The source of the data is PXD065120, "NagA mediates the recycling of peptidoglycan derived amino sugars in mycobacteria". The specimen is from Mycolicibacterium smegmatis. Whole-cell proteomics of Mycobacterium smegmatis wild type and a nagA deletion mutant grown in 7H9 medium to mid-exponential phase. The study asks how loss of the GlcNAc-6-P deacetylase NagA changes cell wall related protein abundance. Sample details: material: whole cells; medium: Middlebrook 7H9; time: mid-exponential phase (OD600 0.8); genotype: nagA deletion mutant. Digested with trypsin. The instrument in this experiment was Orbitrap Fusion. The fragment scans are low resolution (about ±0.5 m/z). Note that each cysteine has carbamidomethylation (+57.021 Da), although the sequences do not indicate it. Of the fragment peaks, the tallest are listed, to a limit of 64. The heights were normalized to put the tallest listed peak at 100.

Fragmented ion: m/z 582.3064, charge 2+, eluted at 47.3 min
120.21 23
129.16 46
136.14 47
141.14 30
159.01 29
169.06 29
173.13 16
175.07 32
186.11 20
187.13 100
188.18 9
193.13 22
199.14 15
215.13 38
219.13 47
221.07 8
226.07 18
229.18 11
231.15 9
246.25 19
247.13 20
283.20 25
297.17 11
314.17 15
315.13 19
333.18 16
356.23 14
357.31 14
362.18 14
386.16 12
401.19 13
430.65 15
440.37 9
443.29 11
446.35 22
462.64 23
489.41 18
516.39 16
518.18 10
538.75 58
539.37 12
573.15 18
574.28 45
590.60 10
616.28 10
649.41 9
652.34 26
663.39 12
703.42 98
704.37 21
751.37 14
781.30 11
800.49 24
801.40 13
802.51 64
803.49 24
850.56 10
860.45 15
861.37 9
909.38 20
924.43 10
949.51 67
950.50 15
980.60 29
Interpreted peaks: 175.07 y1 | 246.25 y2 | 446.35 y4 | 574.28 y5 | 703.42 y6 | 802.51 y7 | 949.51 y8 | 215.13 b2 | 362.18 b3 | 229.18 y2-17 | 443.29 b4-18 | 187.13 a2 | 120.21 imm(F) | 704.37 y6 M+1 | 803.49 y7 M+1 | 950.50 y8 M+1
Peptide call: DVFVEQTVAR (prob. 99%)
Molecular formula: C51H82N14O17
Calculated mass: 1162.5982 Da
Mass error: +0.0 ppm
Bonds covered: 7 of 9
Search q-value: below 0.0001
Observed mass: 1162.598 Da
Stretches of unproven order: D1-V2, T7-V8